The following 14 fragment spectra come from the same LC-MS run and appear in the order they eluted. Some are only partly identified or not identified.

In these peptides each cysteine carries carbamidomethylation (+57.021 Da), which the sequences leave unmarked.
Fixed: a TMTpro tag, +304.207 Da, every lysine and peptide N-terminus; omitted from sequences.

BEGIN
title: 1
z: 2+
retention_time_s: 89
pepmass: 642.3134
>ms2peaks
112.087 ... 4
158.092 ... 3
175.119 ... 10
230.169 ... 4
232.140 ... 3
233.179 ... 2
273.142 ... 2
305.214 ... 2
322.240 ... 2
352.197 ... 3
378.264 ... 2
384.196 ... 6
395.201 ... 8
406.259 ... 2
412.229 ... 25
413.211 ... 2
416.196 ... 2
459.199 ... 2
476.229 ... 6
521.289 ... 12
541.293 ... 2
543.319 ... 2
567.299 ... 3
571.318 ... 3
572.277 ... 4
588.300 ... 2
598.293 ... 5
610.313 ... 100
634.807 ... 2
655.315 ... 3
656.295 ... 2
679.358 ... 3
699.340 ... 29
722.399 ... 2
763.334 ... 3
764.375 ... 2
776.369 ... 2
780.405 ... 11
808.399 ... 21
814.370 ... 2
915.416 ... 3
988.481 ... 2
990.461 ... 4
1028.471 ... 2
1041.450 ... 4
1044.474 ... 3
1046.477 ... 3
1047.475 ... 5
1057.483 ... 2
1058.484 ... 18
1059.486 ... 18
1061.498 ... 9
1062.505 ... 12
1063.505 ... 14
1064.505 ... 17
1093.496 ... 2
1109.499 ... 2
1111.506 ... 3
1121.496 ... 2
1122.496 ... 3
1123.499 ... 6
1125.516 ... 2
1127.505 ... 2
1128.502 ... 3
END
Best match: TDTGEPM[Oxidation]GR
Assignment confidence: very strong
Also possible: n/a
Fragment matches: 610.313 is p-CH4SO++ | 699.340 is y7-CH4SO | 412.229 is y4-CH4SO | 808.399 is b5 | 521.289 is b2 | 780.405 is a5 | 175.119 is y1 | 476.229 is y4 | 598.293 is y6-CH4SO | 112.087 is immonium R-NH3 | 679.358 is b4 | 158.092 is y1-NH3 | 232.140 is y2 | 763.334 is y7 | 814.370 is y8-CH4SO | 406.259 is b1 | 378.264 is a1 | 305.214 is intact tag | 459.199 is y4-NH3 | 1109.499 is b8

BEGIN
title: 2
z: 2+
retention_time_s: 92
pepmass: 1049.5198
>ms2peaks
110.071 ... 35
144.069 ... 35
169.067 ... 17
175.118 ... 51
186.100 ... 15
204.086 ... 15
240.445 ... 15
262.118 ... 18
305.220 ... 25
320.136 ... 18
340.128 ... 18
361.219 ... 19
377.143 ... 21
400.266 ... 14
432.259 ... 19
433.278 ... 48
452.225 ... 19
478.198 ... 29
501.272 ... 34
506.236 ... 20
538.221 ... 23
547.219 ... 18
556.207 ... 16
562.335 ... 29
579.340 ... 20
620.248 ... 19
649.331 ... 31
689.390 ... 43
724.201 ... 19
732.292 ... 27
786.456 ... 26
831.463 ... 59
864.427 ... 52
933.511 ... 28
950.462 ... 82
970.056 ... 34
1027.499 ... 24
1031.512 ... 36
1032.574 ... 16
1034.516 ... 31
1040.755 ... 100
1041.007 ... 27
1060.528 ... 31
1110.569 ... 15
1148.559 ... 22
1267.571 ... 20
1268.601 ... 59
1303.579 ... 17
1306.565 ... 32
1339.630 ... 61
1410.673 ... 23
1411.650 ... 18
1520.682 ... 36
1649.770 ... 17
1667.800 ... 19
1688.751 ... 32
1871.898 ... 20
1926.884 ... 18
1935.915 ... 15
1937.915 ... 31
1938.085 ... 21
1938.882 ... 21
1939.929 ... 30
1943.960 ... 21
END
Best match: QQQAATSESSQSEASVR
Assignment confidence: strong
Also possible: n/a
Fragment matches: 950.462 is y9 | 831.463 is b5 | 175.118 is y1 | 433.278 is b1 | 689.390 is b3 | 1520.682 is y15-NH3 | 1041.007 is p-NH3++ | 1267.571 is y12 | 432.259 is y4 | 361.219 is y3 | 1649.770 is b13-NH3

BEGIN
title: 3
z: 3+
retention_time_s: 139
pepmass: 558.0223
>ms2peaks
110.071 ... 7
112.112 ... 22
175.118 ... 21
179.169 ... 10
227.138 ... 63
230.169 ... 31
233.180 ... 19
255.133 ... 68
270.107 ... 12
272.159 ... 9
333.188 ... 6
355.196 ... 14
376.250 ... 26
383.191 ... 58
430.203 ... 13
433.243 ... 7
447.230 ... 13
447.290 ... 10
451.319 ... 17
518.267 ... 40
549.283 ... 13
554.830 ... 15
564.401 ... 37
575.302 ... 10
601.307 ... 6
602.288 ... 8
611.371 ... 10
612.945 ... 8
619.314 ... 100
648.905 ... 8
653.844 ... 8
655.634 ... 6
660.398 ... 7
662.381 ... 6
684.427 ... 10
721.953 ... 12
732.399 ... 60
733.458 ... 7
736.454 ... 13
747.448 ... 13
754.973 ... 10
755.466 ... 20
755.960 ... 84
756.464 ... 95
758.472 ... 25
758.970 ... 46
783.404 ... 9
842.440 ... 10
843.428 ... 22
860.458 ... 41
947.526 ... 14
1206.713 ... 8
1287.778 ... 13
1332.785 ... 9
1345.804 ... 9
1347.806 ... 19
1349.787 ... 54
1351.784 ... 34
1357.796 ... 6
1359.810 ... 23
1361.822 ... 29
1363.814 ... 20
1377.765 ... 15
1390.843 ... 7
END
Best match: AAGKGDLK
Assignment confidence: strong
Also possible: n/a
Fragment matches: 564.401 is y2 | 376.250 is b1 | 451.319 is y1 | 554.830 is b6++ | 736.454 is y4 | 611.371 is b7++ | 447.290 is b2 | 648.905 is y7++

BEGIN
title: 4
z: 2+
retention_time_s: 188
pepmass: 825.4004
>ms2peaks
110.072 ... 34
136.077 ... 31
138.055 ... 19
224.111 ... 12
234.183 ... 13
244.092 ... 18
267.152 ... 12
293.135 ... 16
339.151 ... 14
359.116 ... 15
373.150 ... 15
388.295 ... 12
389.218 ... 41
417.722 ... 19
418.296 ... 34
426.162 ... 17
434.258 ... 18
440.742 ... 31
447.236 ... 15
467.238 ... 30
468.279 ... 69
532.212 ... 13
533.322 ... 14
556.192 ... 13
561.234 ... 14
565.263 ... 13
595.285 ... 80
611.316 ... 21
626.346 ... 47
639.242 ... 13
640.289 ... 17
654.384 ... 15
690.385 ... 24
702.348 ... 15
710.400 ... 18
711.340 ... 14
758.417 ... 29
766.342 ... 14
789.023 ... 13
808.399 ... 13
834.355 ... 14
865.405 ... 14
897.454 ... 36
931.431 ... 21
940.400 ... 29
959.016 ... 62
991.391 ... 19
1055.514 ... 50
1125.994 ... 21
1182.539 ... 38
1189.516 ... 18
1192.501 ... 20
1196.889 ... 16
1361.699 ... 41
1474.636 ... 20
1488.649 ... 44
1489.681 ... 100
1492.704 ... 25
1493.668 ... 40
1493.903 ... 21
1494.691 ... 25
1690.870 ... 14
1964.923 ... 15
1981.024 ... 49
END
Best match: YLESEEYQER
Assignment confidence: strong
Also possible: n/a
Fragment matches: 595.285 is y4 | 468.279 is b1 | 1055.514 is b6 | 1182.539 is y9 | 136.077 is immonium Y | 940.400 is y7 | 710.400 is b3

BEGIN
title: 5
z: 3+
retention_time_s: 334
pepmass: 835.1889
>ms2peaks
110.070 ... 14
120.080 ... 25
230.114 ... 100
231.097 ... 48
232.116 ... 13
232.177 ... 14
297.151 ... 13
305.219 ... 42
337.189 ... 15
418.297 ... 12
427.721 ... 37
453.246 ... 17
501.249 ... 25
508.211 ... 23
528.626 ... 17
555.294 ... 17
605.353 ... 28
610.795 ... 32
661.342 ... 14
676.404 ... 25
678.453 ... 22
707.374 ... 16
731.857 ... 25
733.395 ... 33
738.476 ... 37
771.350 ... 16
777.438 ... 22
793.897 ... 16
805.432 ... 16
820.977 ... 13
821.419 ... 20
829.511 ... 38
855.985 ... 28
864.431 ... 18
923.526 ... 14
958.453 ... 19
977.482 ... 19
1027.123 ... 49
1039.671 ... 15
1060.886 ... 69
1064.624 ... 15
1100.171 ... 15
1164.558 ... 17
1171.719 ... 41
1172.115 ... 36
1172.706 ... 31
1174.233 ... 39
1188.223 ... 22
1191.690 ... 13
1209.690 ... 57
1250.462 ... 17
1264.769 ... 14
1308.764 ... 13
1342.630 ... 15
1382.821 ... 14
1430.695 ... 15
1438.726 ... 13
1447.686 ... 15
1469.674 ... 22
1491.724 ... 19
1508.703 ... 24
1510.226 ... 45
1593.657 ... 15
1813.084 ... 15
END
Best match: LKDDEVAQLKK
Assignment confidence: strong
Also possible: n/a
Fragment matches: 1209.690 is b5 | 1027.123 is b10++ | 829.511 is p-NH3+++ | 605.353 is b5++ | 1191.690 is b5-H2O | 1308.764 is b6 | 418.297 is b1

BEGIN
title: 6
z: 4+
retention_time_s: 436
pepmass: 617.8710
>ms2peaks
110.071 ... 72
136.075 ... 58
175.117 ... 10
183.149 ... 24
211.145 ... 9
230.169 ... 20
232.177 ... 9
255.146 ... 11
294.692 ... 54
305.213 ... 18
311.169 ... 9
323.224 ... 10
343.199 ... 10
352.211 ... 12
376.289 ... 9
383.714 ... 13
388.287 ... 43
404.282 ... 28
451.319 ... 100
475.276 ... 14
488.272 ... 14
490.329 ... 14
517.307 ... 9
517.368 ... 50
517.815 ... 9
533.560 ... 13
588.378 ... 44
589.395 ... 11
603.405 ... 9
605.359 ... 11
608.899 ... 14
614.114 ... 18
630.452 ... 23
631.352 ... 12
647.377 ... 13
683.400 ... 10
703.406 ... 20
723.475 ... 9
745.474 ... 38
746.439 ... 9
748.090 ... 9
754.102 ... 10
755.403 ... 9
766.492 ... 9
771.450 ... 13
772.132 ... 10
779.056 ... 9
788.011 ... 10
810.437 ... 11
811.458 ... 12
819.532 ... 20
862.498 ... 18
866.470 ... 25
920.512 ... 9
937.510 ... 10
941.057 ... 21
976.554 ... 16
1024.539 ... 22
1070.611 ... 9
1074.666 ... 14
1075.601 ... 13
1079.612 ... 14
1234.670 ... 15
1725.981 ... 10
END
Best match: VLLDGKPISAYDHK
Assignment confidence: very strong
Also possible: n/a
Fragment matches: 451.319 is y1 | 110.071 is immonium H | 136.075 is immonium Y | 294.692 is y2++ | 517.368 is b2 | 588.378 is y2 | 745.474 is b4 | 404.282 is b1 | 866.470 is y4 | 183.149 is internal-PI-CO | 630.452 is b3 | 1024.539 is y6 | 941.057 is b12++ | 703.406 is y3 | 305.213 is intact tag | 862.498 is y10++ | 976.554 is y12++ | 1234.670 is y8 | 490.329 is internal-GK | 608.899 is b6-H2O++ | 352.211 is y3++ | 605.359 is internal-DGK | 937.510 is y5 | 343.199 is y3-H2O++ | 211.145 is internal-PI | 766.492 is b9++ | 376.289 is a1

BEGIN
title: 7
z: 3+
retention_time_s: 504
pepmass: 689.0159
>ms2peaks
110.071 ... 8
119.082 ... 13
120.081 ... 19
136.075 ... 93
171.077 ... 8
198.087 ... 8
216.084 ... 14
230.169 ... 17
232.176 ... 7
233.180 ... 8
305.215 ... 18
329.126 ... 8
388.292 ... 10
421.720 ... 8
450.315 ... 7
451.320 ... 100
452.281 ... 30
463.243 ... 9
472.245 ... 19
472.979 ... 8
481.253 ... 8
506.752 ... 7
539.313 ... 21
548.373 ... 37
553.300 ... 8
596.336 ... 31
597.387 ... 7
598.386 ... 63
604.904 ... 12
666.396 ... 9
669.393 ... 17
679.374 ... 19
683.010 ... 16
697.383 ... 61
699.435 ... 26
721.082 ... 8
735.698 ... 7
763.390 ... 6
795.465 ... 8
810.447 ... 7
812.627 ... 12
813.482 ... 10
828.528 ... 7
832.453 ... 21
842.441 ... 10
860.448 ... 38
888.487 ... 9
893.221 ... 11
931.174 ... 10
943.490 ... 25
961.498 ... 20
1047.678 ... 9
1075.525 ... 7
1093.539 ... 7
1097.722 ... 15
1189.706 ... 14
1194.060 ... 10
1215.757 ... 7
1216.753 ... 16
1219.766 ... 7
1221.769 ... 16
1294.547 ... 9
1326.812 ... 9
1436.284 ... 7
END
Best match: FSGTYTCMNTFK
Assignment confidence: very strong
Also possible: n/a
Fragment matches: 451.320 is y1 | 136.075 is immonium Y | 598.386 is y2 | 697.383 is b4 | 860.448 is b5 | 596.336 is b3 | 452.281 is b1 | 699.435 is y3 | 943.490 is b6-H2O | 539.313 is b2 | 832.453 is a5 | 961.498 is b6 | 679.374 is b4-H2O | 120.081 is immonium F | 305.215 is intact tag | 669.393 is a4 | 683.010 is p-H2O+++ | 813.482 is y4 | 842.441 is b5-H2O | 795.465 is y4-H2O

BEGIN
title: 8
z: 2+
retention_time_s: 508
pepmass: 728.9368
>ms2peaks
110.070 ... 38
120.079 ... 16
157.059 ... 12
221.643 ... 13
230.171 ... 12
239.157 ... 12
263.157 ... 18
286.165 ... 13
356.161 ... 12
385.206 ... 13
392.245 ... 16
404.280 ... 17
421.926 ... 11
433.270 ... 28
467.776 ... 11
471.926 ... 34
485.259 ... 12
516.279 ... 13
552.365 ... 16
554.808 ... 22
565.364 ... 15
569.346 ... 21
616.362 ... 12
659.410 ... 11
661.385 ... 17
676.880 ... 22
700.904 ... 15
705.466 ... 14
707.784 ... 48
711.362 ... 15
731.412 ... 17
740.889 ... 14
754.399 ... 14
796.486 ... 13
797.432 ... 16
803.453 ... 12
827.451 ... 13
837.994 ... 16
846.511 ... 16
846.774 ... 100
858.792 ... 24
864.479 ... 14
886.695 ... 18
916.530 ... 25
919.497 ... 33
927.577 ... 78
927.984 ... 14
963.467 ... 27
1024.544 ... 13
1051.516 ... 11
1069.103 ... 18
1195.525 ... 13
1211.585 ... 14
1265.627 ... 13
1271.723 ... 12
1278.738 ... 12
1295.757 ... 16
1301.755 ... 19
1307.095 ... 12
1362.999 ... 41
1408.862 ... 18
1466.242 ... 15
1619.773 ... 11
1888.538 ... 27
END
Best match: GALDMLTK
Assignment confidence: strong
Also possible: n/a
Fragment matches: 433.270 is b2 | 661.385 is b4 | 552.365 is y2 | 796.486 is y4

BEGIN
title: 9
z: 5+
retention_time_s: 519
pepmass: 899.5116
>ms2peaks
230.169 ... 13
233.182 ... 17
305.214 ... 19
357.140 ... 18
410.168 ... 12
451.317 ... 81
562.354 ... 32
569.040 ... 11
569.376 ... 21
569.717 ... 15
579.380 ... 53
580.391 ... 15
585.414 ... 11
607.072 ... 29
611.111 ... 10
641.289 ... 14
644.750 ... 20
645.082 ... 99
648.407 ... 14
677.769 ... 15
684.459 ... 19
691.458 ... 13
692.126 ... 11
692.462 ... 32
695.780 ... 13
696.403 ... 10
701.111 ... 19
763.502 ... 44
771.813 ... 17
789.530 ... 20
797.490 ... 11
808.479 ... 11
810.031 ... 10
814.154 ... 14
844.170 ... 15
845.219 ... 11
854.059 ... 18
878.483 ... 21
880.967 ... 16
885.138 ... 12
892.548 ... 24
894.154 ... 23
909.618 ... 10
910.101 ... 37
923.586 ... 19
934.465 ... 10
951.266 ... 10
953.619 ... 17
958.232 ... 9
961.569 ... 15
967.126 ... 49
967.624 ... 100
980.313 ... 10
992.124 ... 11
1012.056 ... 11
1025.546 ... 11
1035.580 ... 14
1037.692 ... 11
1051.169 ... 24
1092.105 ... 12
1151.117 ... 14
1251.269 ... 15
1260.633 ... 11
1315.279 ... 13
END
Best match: KKPTPIQLNPAPDGSAVNGTSSAETNLEALQK
Assignment confidence: strong
Also possible: n/a
Fragment matches: 967.624 is b9++ isotope | 645.082 is b9+++ | 451.317 is y1 | 579.380 is y2 | 967.126 is b9++ | 763.502 is y4 | 910.101 is b8++ | 562.354 is y2-NH3 | 692.462 is y3 | 607.072 is b8+++ | 1051.169 is b11++ | 892.548 is y5 | 569.376 is b7+++ | 789.530 is b6++ | 684.459 is b4++ | 701.111 is b11+++ | 305.214 is intact tag | 357.140 is internal-PDGS | 771.813 is b13+++ | 585.414 is b2++

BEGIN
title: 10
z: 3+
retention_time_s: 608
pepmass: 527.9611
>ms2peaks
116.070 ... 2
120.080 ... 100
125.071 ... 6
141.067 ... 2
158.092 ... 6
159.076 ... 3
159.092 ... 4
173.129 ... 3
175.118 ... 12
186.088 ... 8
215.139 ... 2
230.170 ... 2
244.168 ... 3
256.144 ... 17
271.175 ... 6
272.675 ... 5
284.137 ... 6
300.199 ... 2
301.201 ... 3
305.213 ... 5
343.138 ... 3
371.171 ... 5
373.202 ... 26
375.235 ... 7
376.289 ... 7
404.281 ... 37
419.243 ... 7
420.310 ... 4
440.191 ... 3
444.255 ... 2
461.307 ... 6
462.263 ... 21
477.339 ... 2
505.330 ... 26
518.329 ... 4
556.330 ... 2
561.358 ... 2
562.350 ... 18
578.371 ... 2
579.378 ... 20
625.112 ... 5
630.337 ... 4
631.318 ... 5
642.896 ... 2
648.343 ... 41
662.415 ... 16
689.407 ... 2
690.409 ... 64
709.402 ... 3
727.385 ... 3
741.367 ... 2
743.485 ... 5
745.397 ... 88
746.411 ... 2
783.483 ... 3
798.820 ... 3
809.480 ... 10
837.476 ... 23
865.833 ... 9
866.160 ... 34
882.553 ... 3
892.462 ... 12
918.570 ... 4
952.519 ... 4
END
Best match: VTGQFPWSSLR
Assignment confidence: very strong
Also possible: n/a
Fragment matches: 120.080 is immonium F | 745.397 is y6 | 690.409 is b4 | 648.343 is y5 | 404.281 is b1 | 373.202 is y6++ | 505.330 is b2 | 837.476 is b5 | 462.263 is y4 | 562.350 is b3 | 256.144 is internal-PW-CO | 662.415 is a4 | 175.118 is y1 | 892.462 is y7 | 809.480 is a5 | 186.088 is internal-GQ | 376.289 is a1 | 375.235 is y3 | 284.137 is internal-PW | 158.092 is y1-NH3 | 271.175 is y2-NH3 | 305.213 is intact tag | 371.171 is internal-PWS | 631.318 is y5-NH3 | 159.092 is immonium W | 630.337 is y5-H2O | 159.076 is internal-TG | 727.385 is y6-H2O | 477.339 is a2 | 141.067 is internal-TG-H2O | 444.255 is y4-H2O

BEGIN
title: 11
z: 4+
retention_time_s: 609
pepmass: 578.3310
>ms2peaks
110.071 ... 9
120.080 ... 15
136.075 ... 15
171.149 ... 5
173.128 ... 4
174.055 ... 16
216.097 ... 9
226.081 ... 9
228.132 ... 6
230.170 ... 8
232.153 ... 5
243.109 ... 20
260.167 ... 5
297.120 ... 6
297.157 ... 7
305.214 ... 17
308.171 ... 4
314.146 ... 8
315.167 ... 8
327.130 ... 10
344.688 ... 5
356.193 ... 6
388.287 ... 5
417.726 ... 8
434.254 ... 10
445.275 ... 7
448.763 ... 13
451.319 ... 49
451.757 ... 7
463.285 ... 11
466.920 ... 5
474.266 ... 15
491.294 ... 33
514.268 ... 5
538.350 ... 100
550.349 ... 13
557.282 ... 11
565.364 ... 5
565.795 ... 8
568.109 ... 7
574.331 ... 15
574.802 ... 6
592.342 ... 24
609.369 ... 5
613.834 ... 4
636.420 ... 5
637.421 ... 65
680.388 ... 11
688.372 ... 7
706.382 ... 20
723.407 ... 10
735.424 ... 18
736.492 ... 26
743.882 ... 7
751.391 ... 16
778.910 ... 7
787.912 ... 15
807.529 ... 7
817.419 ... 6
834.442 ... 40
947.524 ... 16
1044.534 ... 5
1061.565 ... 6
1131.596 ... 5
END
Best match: WTNQLNSLNQAVVSK
Assignment confidence: very strong
Also possible: n/a
Fragment matches: 538.350 is y2 | 637.421 is y3 | 451.319 is y1 | 834.442 is b4 | 491.294 is b1 | 736.492 is y4 | 592.342 is b2 | 706.382 is b3 | 243.109 is internal-NQ | 305.214 is intact tag | 947.524 is b5 | 574.331 is b2-H2O | 216.097 is internal-TN | 314.146 is internal-NQA | 315.167 is internal-LNS | 807.529 is y5 | 688.372 is b3-H2O | 297.157 is internal-LNS-H2O | 228.132 is internal-LN | 817.419 is b4-NH3 | 356.193 is internal-NQL | 1061.565 is b6 | 1044.534 is b6-NH3

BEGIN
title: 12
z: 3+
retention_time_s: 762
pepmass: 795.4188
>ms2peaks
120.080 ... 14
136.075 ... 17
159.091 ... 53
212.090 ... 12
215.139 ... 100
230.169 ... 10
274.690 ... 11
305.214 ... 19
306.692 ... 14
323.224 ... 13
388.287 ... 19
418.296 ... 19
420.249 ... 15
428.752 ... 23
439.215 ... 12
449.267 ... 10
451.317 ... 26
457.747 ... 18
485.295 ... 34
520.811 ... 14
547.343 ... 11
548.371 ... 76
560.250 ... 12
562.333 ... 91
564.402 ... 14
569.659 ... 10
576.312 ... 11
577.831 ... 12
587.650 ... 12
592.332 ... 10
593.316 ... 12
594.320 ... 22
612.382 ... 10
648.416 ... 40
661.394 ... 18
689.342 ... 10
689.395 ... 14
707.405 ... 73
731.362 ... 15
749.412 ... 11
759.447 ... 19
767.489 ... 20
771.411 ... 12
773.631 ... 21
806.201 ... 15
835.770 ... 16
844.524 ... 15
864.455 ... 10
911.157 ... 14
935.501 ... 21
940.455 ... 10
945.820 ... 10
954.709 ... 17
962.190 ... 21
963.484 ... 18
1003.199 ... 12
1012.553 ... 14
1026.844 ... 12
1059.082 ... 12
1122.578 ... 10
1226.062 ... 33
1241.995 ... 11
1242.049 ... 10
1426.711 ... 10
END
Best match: AMSIPMWVDNVQCPK
Assignment confidence: strong
Also possible: n/a
Fragment matches: 548.371 is y2 | 707.405 is b4 | 159.091 is immonium W | 451.317 is y1 | 594.320 is b3 | 935.501 is b6 | 305.214 is intact tag | 689.395 is b4-H2O | 274.690 is y2++ | 576.312 is b3-H2O

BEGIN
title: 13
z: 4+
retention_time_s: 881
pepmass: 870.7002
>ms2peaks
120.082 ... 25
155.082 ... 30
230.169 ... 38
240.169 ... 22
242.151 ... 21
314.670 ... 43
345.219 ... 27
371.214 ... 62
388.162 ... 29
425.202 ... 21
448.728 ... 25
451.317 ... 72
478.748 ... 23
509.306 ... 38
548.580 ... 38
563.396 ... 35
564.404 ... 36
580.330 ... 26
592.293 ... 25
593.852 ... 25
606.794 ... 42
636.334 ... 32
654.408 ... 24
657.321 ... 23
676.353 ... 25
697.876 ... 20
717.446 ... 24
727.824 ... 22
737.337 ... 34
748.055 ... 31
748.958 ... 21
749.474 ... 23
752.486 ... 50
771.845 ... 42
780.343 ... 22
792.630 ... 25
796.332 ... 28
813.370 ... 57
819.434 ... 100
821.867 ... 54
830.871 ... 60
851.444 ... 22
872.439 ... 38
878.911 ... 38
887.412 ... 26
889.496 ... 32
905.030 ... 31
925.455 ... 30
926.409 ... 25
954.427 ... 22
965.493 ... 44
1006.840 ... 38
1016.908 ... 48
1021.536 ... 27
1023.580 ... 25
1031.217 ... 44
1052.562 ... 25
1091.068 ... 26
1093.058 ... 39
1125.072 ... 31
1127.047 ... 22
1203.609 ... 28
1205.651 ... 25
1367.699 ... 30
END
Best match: EGHLFYCTCSTLPGLLQSMDLSTLK
Assignment confidence: strong
Also possible: n/a
Fragment matches: 451.317 is y1 | 371.214 is b4++ | 830.871 is b11++ | 821.867 is b11-H2O++ | 752.486 is y4 | 314.670 is b3++ | 509.306 is internal-PGLLQ | 564.404 is y2 | 887.412 is b12++ | 120.082 is immonium F | 780.343 is b10++ | 727.824 is b9-H2O++

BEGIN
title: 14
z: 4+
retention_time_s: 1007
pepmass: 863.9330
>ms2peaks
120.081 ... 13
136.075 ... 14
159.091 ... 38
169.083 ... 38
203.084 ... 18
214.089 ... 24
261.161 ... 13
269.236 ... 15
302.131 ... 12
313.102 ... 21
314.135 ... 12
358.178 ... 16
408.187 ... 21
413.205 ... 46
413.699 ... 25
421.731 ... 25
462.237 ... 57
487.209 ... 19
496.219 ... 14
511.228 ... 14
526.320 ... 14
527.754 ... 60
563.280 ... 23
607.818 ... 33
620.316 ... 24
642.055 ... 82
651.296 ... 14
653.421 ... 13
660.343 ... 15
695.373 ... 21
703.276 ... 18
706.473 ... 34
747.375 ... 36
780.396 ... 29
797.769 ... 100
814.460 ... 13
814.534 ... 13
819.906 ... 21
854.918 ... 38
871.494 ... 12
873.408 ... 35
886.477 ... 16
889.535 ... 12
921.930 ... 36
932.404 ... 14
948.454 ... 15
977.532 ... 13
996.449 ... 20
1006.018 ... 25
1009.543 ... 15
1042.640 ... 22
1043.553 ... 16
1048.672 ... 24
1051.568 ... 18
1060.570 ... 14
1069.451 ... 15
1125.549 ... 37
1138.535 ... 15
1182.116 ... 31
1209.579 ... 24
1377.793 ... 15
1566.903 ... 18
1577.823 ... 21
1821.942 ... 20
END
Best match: MGMEAVMALLEATPDTPACVVTLSGNQSVR
Assignment confidence: weak
Also possible: n/a
Fragment matches: 1125.549 is b8 | 747.375 is y7 | 421.731 is y8-H2O++ | 1043.553 is y10-NH3 | 660.343 is y6 | 1060.570 is y10

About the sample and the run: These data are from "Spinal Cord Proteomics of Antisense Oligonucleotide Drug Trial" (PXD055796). The biological material was derived from Homo sapiens. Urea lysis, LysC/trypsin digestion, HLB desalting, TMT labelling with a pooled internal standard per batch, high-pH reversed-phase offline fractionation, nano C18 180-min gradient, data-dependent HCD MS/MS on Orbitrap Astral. Conditions of this sample: run type: fraction series; material: spinal cord tissue; extract: high-pH reversed-phase peptide fraction; fraction: 23. Protease: trypsin. How were the spectra acquired? On Orbitrap Astral, using HCD.